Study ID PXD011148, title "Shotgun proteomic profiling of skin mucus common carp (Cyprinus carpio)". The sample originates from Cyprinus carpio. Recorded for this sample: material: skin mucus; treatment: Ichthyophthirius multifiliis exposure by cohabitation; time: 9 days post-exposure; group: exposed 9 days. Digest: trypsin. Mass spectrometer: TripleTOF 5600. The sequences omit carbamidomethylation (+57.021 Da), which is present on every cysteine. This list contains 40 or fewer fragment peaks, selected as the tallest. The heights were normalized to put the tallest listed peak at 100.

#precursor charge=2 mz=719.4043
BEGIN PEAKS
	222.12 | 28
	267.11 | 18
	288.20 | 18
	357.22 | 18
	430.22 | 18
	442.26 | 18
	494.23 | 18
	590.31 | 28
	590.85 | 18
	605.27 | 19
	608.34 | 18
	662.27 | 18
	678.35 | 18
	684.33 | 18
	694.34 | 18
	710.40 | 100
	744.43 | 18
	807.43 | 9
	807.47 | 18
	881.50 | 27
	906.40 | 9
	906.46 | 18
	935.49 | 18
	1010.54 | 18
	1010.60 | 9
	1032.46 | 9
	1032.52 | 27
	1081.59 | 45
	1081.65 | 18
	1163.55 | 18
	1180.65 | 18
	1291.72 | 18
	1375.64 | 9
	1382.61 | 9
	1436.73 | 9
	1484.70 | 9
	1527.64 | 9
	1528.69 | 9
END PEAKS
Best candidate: EKVAEHLQDLKK, 99%
Modified residues: none
Calculated mass: 1436.7987 Da
Precursor error: -3.3 ppm
Cleavages seen: 7 of 11
Precursor neutral mass: 1436.794 Da
What each peak is: 710.40 (prec-H2O^2+), 1081.59 (y9), 881.50 (y7), 1032.52 (b9-H2O), 267.11 (int EH), 357.22 (b3), 494.23 (int HLQD), 590.85 (y10^2+), 694.34 (b6), 935.49 (b8), 1010.54 (y8), 1180.65 (y10), 1291.72 (y11-NH3), 807.43 (b7)